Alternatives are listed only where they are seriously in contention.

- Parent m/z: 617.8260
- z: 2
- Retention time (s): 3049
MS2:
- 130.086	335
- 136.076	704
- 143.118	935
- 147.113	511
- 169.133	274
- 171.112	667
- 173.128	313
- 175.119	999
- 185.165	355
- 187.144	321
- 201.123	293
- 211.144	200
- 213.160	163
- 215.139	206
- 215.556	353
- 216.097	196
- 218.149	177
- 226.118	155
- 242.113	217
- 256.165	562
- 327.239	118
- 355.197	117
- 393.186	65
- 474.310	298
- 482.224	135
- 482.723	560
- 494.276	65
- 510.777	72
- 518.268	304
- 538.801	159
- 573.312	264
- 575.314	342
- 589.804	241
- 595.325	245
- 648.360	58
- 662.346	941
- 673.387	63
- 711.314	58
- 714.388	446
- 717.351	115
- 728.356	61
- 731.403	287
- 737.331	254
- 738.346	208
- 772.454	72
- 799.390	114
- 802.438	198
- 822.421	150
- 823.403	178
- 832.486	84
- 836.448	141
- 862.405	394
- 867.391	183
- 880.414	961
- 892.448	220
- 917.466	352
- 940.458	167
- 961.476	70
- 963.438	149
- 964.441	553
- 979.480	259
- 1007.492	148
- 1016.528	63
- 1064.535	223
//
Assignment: AALVW[Dioxidation]SVETAR, probability 90%
Modified residues: dioxidation on W5
Elemental formula: C54H87N15O18
Mass error: +1.7 ppm
Bonds covered: 5 of 10
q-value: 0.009
Assignments: 175.119 y1 | 256.165 b3 | 575.314 y5 | 662.346 y6 | 862.405 y7-H2O | 880.414 y7 | 961.476 y8-H2O | 979.480 y8

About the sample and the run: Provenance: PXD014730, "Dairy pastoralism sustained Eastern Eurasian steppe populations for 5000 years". Sample details: organism: Homo sapiens (ancient); material: dental calculus; extract: demineralized, SP3 protein extraction. The proteins underwent trypsin digestion. Measurements were performed with Q Exactive as the instrument.